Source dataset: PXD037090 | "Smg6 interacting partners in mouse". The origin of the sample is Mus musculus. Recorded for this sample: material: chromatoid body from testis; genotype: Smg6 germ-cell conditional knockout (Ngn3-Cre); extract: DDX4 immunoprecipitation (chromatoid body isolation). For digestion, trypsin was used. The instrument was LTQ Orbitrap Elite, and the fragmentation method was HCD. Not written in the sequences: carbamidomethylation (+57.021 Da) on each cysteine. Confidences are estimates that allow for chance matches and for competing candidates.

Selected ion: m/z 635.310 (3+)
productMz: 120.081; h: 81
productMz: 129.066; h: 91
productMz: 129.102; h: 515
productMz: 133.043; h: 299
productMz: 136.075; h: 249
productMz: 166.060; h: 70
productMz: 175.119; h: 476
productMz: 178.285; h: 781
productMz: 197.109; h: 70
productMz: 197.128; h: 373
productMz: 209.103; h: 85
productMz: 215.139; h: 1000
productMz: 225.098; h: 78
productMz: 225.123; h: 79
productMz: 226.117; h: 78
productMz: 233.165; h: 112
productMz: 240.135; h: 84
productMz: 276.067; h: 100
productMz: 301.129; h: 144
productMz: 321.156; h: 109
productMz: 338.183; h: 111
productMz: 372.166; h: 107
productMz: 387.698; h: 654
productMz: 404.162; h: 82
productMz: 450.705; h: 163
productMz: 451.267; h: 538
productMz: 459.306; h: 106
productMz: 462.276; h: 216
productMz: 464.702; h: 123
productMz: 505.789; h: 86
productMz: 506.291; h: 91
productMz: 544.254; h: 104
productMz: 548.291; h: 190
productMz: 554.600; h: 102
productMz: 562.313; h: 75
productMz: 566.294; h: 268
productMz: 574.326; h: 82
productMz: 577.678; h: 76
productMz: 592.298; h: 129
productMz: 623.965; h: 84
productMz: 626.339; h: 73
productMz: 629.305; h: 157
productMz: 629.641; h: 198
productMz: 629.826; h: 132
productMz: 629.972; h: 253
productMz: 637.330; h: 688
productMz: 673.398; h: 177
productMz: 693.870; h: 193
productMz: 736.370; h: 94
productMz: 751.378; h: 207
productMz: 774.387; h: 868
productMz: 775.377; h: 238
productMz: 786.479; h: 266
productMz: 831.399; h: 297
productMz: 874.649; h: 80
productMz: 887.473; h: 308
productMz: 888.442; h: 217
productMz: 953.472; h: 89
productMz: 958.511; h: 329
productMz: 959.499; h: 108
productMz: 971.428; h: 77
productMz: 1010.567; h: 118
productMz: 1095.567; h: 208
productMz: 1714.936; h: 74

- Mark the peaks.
  y1 at 175.119; y2 at 338.183; y3 at 451.267; y4 at 566.294; y5 at 637.330; y6 at 774.387; y6²⁺ at 387.698; y7 at 887.473; y8 at 958.511; y9 at 1095.567; y9²⁺ at 548.291; y10²⁺ at 629.826; y11²⁺ at 693.870; y12²⁺ at 751.378; y13²⁺ at 831.399; y13³⁺ at 554.600; y14³⁺ at 592.298; y2-NH3 at 321.156; b2-H2O at 225.123; b7-H2O²⁺ at 464.702; a2 at 215.139; precursor-H2O³⁺ at 629.305; precursor-NH3³⁺ at 629.641; internal HA at 209.103; internal CD at 276.067; internal YH at 301.129; internal YHA at 372.166; internal CDK at 404.162; internal DKYH at 544.254; C(cam) immonium at 133.043; Y immonium at 136.075; precursor-NH3³⁺ iso1 at 629.972

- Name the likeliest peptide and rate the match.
    EICDKYHAIHADIYR | 0.99